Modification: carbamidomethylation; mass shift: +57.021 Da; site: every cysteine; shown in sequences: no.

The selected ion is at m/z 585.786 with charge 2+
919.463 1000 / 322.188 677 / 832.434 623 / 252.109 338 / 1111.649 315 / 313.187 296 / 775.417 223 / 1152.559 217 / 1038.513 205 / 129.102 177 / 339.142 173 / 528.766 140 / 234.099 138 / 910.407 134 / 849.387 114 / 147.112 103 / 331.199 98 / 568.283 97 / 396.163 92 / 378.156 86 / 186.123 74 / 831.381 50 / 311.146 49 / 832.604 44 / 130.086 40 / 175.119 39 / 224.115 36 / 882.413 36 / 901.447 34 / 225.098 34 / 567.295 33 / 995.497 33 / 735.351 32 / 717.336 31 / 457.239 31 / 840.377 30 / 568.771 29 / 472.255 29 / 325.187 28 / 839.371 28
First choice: GGHSGPLQDFR
How sure: 99%
Elemental formula: C50H75N17O16
Monoisotopic mass: 1169.5578 Da
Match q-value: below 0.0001
Residues the ladder does not order: P6-D9
Identified fragments:
919.463 1000 (y8) / 322.188 677 (y2) / 832.434 623 (y7) / 252.109 338 (b3) / 1111.649 315 (?) / 313.187 296 (?) / 775.417 223 (y6) / 1152.559 217 (?) / 1038.513 205 (y9-H2O) / 129.102 177 (?) / 339.142 173 (b4) / 528.766 140 (y9 2+) / 234.099 138 (b3-H2O) / 910.407 134 (?) / 849.387 114 (b9) / 147.112 103 (?) / 331.199 98 (?) / 568.283 97 (?) / 396.163 92 (b5) / 378.156 86 (b5-H2O) / 186.123 74 (?) / 831.381 50 (b9-H2O) / 311.146 49 (a4) / 832.604 44 (?) / 130.086 40 (?) / 175.119 39 (y1) / 224.115 36 (a3) / 882.413 36 (?) / 901.447 34 (y8-H2O) / 225.098 34 (internal HS) / 567.295 33 (?) / 995.497 33 (?) / 735.351 32 (?) / 717.336 31 (b8-NH3) / 457.239 31 (?) / 840.377 30 (?) / 568.771 29 (?) / 472.255 29 (?) / 325.187 28 (?) / 839.371 28 (?)

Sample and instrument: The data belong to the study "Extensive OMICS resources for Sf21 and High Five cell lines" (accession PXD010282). The study's record names Spodoptera frugiperda and Trichoplusia ni. Sample details: strain: High Five; material: cells; extract: tryptic peptides, high pH reversed-phase prefractionated; method: MaxQuant Andromeda peak list, HCD FTMS. enzyme=trypsin. The peak lists were processed by MaxQuant, which moves fragments of known charge to their 1+ m/z.